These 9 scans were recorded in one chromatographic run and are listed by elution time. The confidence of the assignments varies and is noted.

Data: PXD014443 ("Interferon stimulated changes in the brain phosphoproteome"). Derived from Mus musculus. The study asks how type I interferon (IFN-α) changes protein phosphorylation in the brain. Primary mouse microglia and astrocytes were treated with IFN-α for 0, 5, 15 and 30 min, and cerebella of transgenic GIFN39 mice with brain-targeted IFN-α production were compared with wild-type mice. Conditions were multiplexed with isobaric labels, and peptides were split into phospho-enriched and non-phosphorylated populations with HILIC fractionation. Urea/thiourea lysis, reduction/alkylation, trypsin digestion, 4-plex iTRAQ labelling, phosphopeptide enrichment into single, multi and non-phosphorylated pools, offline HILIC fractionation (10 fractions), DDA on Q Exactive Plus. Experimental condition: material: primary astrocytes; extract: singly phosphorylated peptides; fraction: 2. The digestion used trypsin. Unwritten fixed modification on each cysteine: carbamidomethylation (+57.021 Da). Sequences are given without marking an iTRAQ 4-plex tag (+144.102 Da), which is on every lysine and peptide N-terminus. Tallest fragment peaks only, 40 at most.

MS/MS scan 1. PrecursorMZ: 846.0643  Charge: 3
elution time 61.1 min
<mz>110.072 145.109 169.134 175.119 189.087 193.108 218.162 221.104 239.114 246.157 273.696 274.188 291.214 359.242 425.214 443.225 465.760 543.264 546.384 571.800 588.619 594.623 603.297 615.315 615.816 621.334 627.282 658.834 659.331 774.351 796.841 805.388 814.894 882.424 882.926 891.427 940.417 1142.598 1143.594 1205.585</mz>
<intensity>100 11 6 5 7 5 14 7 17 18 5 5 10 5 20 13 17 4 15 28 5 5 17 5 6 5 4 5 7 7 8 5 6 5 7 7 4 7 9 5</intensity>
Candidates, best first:
#1 TISSSSERGSS(ph)PTHSATPVHTSV: long shot, 35%
#2 TIS(ph)SSSERGSSPTHSATPVHTSV: long shot, 5%
#3 TISS(ph)SSERGSSPTHSATPVHTSV: long shot, 5%
#4 other: toss-up, 55%
The peaks do not settle the modification site.
Fragment assignments for the leading candidate:
m/z 443.225: y4
m/z 246.157: b1
m/z 359.242: b2
m/z 425.214: y4-H2O
m/z 621.334: y6-H2O
m/z 1205.585: b11-H3PO4
m/z 603.297: b11-H3PO4²⁺
m/z 940.417: b17-H2O²⁺
m/z 218.162: a1
m/z 189.087: int(TS)
m/z 221.104: int(TH-H2O)
m/z 239.114: int(TH)
m/z 110.072: H immonium
m/z 145.109: whole tag

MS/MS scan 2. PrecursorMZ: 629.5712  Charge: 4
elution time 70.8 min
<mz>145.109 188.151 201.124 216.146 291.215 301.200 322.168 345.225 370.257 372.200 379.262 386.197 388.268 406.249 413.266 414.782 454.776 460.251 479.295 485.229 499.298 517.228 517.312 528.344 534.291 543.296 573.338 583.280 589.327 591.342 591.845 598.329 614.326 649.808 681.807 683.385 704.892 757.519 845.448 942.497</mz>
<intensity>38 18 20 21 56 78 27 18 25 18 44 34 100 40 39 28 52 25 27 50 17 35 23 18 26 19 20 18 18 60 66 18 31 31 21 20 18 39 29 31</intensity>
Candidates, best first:
#1 GRSES(ph)QM(ox)DITDINAPKPK: likely, 70%
#2 GRS(ph)ESQM(ox)DITDINAPKPK: long shot, 20%
The peaks do not settle the modification site.
Fragment assignments for the leading candidate:
m/z 291.215: y1
m/z 388.268: y2
m/z 757.519: y4
m/z 379.262: y4²⁺
m/z 414.782: y5²⁺
m/z 528.344: y7²⁺
m/z 370.257: y2-H2O
m/z 322.168: b5-H3PO4²⁺
m/z 386.197: b6-H3PO4²⁺
m/z 517.228: b8-H3PO4²⁺
m/z 681.807: b11-H3PO4²⁺
m/z 145.109: whole tag

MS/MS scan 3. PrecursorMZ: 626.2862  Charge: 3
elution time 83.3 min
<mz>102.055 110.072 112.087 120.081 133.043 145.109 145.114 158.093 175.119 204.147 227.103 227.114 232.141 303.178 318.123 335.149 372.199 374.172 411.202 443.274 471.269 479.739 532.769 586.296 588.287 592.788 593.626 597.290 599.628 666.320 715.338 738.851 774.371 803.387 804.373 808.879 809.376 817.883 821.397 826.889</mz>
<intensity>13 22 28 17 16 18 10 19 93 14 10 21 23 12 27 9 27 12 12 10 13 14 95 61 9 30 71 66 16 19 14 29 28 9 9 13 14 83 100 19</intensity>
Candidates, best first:
#1 SAS(ph)VDESRPEFICR: near certain, 99%
Intensity explained: 82%
Fragment assignments:
m/z 175.119: y1
m/z 335.149: y2
m/z 821.397: y6
m/z 411.202: y6²⁺
m/z 532.769: y8²⁺
m/z 597.290: y9²⁺
m/z 232.141: b1
m/z 303.178: b2
m/z 158.093: y1-NH3
m/z 318.123: y2-NH3
m/z 803.387: y6-H2O
m/z 804.373: y6-NH3
m/z 588.287: y9-H2O²⁺
m/z 738.851: y12-H3PO4²⁺
m/z 774.371: y13-H3PO4²⁺
m/z 372.199: b3-H3PO4
m/z 471.269: b4-H3PO4
m/z 586.296: b5-H3PO4
m/z 715.338: b6-H3PO4
m/z 479.739: b8-H3PO4²⁺
m/z 592.788: b10-H3PO4²⁺
m/z 666.320: b11-H3PO4²⁺
m/z 204.147: a1
m/z 593.626: precursor-H3PO4³⁺
m/z 227.103: int(PE)
m/z 374.172: int(PEF)
m/z 102.055: E immonium
m/z 112.087: R-NH3 immonium
m/z 120.081: F immonium
m/z 133.043: C(cam) immonium
m/z 145.109: whole tag

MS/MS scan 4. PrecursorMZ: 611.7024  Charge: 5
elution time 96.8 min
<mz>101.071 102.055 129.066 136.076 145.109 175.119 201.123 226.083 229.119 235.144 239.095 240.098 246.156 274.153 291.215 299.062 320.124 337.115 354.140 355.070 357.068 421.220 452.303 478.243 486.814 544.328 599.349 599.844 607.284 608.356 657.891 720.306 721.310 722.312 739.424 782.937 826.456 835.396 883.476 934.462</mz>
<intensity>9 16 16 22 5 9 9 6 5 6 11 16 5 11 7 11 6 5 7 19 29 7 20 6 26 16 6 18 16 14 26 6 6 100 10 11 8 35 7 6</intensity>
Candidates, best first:
#1 EFGEDLVEQNSSYVQDS(ph)PSKKR: near certain, 98%
Intensity explained: 69%
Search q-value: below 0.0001
Fragment assignments:
m/z 175.119: y1
m/z 452.303: y5²⁺
m/z 274.153: b1
m/z 421.220: b2
m/z 478.243: b3
m/z 607.284: b4
m/z 722.312: b5
m/z 835.396: b6
m/z 934.462: b7
m/z 486.814: y6-H3PO4²⁺
m/z 544.328: y7-H3PO4²⁺
m/z 608.356: y8-H3PO4²⁺
m/z 657.891: y9-H3PO4²⁺
m/z 739.424: y10-H3PO4²⁺
m/z 782.937: y11-H3PO4²⁺
m/z 826.456: y12-H3PO4²⁺
m/z 883.476: y13-H3PO4²⁺
m/z 246.156: a1
m/z 201.123: int(DL-CO)
m/z 229.119: int(DL)
m/z 101.071: Q immonium
m/z 102.055: E immonium
m/z 136.076: Y immonium
m/z 145.109: whole tag

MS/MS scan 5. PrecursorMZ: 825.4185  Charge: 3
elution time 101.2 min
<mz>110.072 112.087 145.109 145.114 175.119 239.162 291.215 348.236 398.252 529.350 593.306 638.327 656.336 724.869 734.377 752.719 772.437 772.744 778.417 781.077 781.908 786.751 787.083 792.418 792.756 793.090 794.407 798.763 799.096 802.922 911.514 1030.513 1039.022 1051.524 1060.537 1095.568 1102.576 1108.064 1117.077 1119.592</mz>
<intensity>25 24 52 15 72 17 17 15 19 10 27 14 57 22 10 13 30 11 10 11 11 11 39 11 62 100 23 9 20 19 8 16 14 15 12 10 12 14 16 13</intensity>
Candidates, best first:
#1 IGTLQDRPPS(ph)PFREPPGTER: very likely, 90%
Intensity explained: 57%
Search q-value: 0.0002
Fragment assignments:
m/z 175.119: y1
m/z 656.336: y6
m/z 593.306: y10²⁺
m/z 529.350: b4
m/z 772.437: b6
m/z 638.327: y6-H2O
m/z 724.869: y13-H3PO4²⁺
m/z 802.922: y14-H3PO4²⁺
m/z 398.252: b3-H2O
m/z 911.514: b7-NH3
m/z 792.756: precursor-H3PO4³⁺
m/z 112.087: R-NH3 immonium
m/z 145.109: whole tag
m/z 793.090: precursor-H3PO4³⁺ isotope

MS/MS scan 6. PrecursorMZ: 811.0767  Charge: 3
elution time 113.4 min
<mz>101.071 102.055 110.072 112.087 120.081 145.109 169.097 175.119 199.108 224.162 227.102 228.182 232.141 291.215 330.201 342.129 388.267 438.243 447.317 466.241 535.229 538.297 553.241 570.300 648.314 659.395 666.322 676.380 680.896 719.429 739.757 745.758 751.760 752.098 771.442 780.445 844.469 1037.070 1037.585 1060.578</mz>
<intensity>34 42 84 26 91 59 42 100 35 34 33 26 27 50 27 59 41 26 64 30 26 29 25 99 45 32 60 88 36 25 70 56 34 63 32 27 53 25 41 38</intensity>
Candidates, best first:
#1 ASSGKSS(ph)PFKVS(ph)PLSFGR: likely, 75%
#2 ASSGKS(ph)SPFKVS(ph)PLSFGR: long shot, 10%
#3 other: long shot, 15%
The peaks do not settle the modification site.
Fragment assignments for the leading candidate:
m/z 175.119: y1
m/z 232.141: y2
m/z 466.241: y4
m/z 676.380: y6
m/z 719.429: b5
m/z 844.469: y8-H3PO4
m/z 680.896: y11-H3PO4²⁺
m/z 438.243: b7-H3PO4²⁺
m/z 112.087: R-NH3 immonium
m/z 120.081: F immonium
m/z 145.109: whole tag

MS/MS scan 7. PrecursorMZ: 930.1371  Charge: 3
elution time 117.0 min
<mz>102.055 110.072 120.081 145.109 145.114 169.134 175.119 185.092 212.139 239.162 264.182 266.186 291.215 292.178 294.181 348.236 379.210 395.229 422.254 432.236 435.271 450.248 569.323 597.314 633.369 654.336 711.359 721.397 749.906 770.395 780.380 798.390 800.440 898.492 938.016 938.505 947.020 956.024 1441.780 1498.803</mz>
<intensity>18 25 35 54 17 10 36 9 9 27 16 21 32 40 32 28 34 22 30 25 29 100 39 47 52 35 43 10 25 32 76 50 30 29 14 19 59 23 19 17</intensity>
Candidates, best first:
#1 FSAFGGSPPVTGPGSASALRS(ph)PTSGK: likely, 80%
#2 FSAFGGSPPVTGPGSAS(ph)ALRSPTSGK: long shot, 10%
#3 FSAFGGSPPVTGPGS(ph)ASALRSPTSGK: long shot, 5%
The peaks do not settle the modification site.
Fragment assignments for the leading candidate:
m/z 291.215: y1
m/z 348.236: y2
m/z 435.271: y3
m/z 633.369: y5
m/z 292.178: b1
m/z 379.210: b2
m/z 450.248: b3
m/z 597.314: b4
m/z 654.336: b5
m/z 711.359: b6
m/z 798.390: b7
m/z 1441.780: y14-H3PO4
m/z 721.397: y14-H3PO4²⁺
m/z 1498.803: y15-H3PO4
m/z 749.906: y15-H3PO4²⁺
m/z 800.440: y16-H3PO4²⁺
m/z 898.492: y18-H3PO4²⁺
m/z 947.020: y19-H3PO4²⁺
m/z 432.236: b3-H2O
m/z 780.380: b7-H2O
m/z 264.182: a1
m/z 422.254: a3
m/z 569.323: a4
m/z 770.395: a7
m/z 185.092: int(SP)
m/z 294.181: int(PPV)
m/z 395.229: int(PPVT)
m/z 120.081: F immonium
m/z 145.109: whole tag

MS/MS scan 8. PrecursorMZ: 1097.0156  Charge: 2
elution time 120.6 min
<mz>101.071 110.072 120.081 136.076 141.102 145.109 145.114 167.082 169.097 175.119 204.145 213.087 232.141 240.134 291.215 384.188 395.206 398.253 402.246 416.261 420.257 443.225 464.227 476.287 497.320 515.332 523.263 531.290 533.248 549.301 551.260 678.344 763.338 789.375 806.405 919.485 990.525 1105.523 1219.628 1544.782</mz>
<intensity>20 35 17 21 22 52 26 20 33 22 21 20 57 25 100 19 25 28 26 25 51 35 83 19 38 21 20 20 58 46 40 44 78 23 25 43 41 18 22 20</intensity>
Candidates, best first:
#1 SYS(ph)SPDITQALQEEEK: toss-up, 50%
#2 SYSS(ph)PDITQALQEEEK: toss-up, 50%
The peaks do not settle the modification site.
Fragment assignments for the leading candidate:
m/z 291.215: y1
m/z 420.257: y2
m/z 549.301: y3
m/z 678.344: y4
m/z 806.405: y5
m/z 919.485: y6
m/z 990.525: y7
m/z 1219.628: y9
m/z 1544.782: y12
m/z 232.141: b1
m/z 395.206: b2
m/z 402.246: y2-H2O
m/z 531.290: y3-H2O
m/z 789.375: y5-NH3
m/z 464.227: b3-H3PO4
m/z 551.260: b4-H3PO4
m/z 763.338: b6-H3PO4
m/z 1105.523: b9-H3PO4
m/z 204.145: a1
m/z 213.087: int(PD)
m/z 101.071: Q immonium
m/z 136.076: Y immonium
m/z 145.109: whole tag

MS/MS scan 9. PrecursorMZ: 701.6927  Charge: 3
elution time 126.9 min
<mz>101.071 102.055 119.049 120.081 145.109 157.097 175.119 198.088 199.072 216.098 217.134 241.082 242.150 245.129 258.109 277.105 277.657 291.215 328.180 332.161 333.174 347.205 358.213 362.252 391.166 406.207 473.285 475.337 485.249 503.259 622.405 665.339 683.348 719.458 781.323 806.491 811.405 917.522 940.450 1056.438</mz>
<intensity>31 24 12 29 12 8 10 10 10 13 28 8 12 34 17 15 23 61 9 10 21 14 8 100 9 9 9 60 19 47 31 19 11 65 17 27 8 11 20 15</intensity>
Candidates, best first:
#1 TTSS(ph)PTQELQSPFLAK: likely, 75%
#2 TTS(ph)SPTQELQSPFLAK: long shot, 20%
The peaks do not settle the modification site.
Fragment assignments for the leading candidate:
m/z 291.215: y1
m/z 362.252: y2
m/z 475.337: y3
m/z 622.405: y4
m/z 719.458: y5
m/z 806.491: y6
m/z 347.205: b2
m/z 1056.438: b8
m/z 917.522: y7-NH3
m/z 503.259: b4-H3PO4
m/z 781.323: b6-H2O
m/z 198.088: int(QS-H2O)
m/z 216.098: int(QS)
m/z 217.134: int(PF-CO)
m/z 242.150: int(LQ)
m/z 245.129: int(PF)
m/z 258.109: int(QE)
m/z 332.161: int(SPF)
m/z 358.213: int(PFL)
m/z 101.071: Q immonium
m/z 102.055: E immonium
m/z 120.081: F immonium
m/z 145.109: whole tag